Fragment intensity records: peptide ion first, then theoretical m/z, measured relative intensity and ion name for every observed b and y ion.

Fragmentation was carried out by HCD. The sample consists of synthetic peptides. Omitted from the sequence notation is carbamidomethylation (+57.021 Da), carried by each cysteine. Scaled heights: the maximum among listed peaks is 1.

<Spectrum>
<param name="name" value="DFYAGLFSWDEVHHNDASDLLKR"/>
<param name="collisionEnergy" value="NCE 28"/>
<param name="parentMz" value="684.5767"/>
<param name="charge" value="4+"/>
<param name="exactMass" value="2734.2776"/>
<mz_array>175.119 263.103 265.195 303.214 401.743 416.298 426.166 497.203 511.930 516.278 529.382 550.273 554.225 584.807 612.299 641.310 644.409 653.337 667.309 690.333 702.871 728.027 731.441 747.035 767.392 770.714 814.377 824.906 825.068 917.505 917.945 961.461 1031.548 1034.995 1091.537 1120.048 1155.567 1168.607 1305.666</mz_array>
<intensity_array>0.12 0.74 0.01 0.02 0.04 0.02 0.47 0.12 0.02 0.03 0.09 0.03 0.08 0.08 0.14 0.37 0.03 0.22 0.06 0.95 0.11 0.19 0.07 0.91 0.16 0.65 0.02 0.48 0.51 0.04 0.46 1.00 0.04 0.68 0.04 0.16 0.04 0.05 0.04</intensity_array>
<annotation>"y1" "b2" "y4++" "y2" "y7++" "y3" "b3" "b4" "y13+++" "y9++" "y4" "y14+++" "b5" "y10++" "y15+++" "y16+++" "y5" "y11++" "b6" "y17+++" "y12++" "y18+++" "y6" "y19+++" "y13++" "y20+++" "b7" "y14++" "y21+++" "y8" "y15++" "y16++" "y9" "y17++" "y18++" "y19++" "y20++" "y10" "y11"</annotation>
</Spectrum>

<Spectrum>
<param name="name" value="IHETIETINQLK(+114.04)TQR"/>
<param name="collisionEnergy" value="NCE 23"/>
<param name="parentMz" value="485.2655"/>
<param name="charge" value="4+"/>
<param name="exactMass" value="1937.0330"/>
<mz_array>175.119 202.616 251.150 297.666 303.178 323.685 362.187 372.216 380.193 380.227 404.225 405.898 412.711 444.257 448.913 469.253 481.241 501.278 526.275 557.820 590.304 594.325 608.344 646.363 646.846 672.865 723.367 759.447 824.415 887.506 1001.549</mz_array>
<intensity_array>0.07 0.01 0.09 0.03 0.08 0.19 0.11 0.06 0.05 0.04 0.46 0.10 0.05 0.09 0.03 0.02 1.00 0.72 0.02 0.36 0.05 0.40 0.93 0.28 0.04 0.53 0.16 0.14 0.10 0.05 0.09</intensity_array>
<annotation>"y1" "y3++" "b2" "b5++" "y2" "y4++" "b6++" "y8+++" "b3" "y5++" "y3" "y9+++" "b7++" "y6++" "y10+++" "b8++" "b4" "y7++" "b9++" "y8++" "b10++" "b5" "y9++" "y4" "b11++" "y10++" "b6" "y5" "b7" "y6" "y7"</annotation>
</Spectrum>

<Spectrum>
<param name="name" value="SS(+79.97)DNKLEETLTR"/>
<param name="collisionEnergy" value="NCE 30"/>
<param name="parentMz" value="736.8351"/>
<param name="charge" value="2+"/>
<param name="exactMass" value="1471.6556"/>
<mz_array>175.119 276.167 389.251 490.298 495.285 552.306 609.820 619.341 748.384 861.468 989.563 1103.605</mz_array>
<intensity_array>0.11 0.07 0.05 0.18 0.09 0.73 0.11 0.29 0.75 1.00 0.15 0.14</intensity_array>
<annotation>"y1" "y2" "y3" "y4" "y8++" "y9++" "y10++" "y5" "y6" "y7" "y8" "y9"</annotation>
</Spectrum>

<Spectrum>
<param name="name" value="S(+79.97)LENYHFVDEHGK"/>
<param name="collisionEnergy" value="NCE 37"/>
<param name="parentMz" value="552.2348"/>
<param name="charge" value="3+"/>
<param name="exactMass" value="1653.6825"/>
<mz_array>147.113 204.134 281.090 341.193 410.132 416.203 470.236 484.733 566.265 585.263 623.286 684.331 687.807 744.349 831.400 968.458 1131.522 1245.565</mz_array>
<intensity_array>0.18 0.60 0.01 0.58 0.03 0.02 0.43 0.55 0.11 0.49 0.18 0.62 0.30 0.05 1.00 0.37 0.07 0.02</intensity_array>
<annotation>"y1" "y2" "b2" "y3" "b3" "y7++" "y4" "y8++" "y9++" "y5" "y10++" "y6" "y11++" "y12++" "y7" "y8" "y9" "y10"</annotation>
</Spectrum>

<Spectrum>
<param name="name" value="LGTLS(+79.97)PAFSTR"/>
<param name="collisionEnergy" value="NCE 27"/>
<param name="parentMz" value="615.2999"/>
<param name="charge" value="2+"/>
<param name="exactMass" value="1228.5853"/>
<mz_array>171.113 175.119 272.160 276.167 385.245 423.181 530.247 558.758 678.357 845.355 958.439 1059.487 1116.509</mz_array>
<intensity_array>0.13 0.19 0.66 0.18 0.08 0.14 0.18 0.04 0.04 1.00 0.23 0.06 0.11</intensity_array>
<annotation>"b2" "y1" "b3" "y2" "b4" "y7++" "y9++" "y10++" "y6" "y7" "y8" "y9" "y10"</annotation>
</Spectrum>

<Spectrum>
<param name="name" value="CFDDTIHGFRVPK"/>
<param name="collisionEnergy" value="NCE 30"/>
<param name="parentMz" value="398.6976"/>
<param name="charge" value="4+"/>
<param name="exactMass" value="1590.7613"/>
<mz_array>147.113 244.166 280.833 308.106 352.216 390.552 420.746 423.133 428.895 477.288 499.335 527.811 538.160 585.325 639.208 642.838 646.404 703.425 840.484</mz_array>
<intensity_array>0.30 0.15 0.08 0.05 0.16 0.05 1.00 0.06 0.06 0.11 0.02 0.15 0.07 0.16 0.02 0.24 0.08 0.52 0.18</intensity_array>
<annotation>"y1" "y2" "y7+++" "b2" "y6++" "y10+++" "y7++" "b3" "y11+++" "y8++" "y4" "y9++" "b4" "y10++" "b5" "y11++" "y5" "y6" "y7"</annotation>
</Spectrum>

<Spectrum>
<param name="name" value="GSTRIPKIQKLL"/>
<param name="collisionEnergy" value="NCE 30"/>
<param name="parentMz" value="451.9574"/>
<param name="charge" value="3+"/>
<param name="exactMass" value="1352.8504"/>
<mz_array>132.102 145.061 201.608 245.186 258.150 306.677 307.715 370.724 373.281 402.210 420.289 427.266 491.296 515.294 555.343 605.406 611.885 614.424 740.441 742.519 853.525 981.584</mz_array>
<intensity_array>0.61 0.13 0.05 0.23 0.06 0.15 0.10 0.10 0.26 0.50 0.11 0.42 0.15 0.87 1.00 0.21 0.63 0.26 0.53 0.06 0.24 0.11</intensity_array>
<annotation>"y1" "b2" "b4++" "y2" "b5++" "b6++" "y5++" "b7++" "y3" "b4" "y7++" "b8++" "b9++" "b5" "b10++" "y10++" "b11++" "y5" "b7" "y6" "b8" "b9"</annotation>
</Spectrum>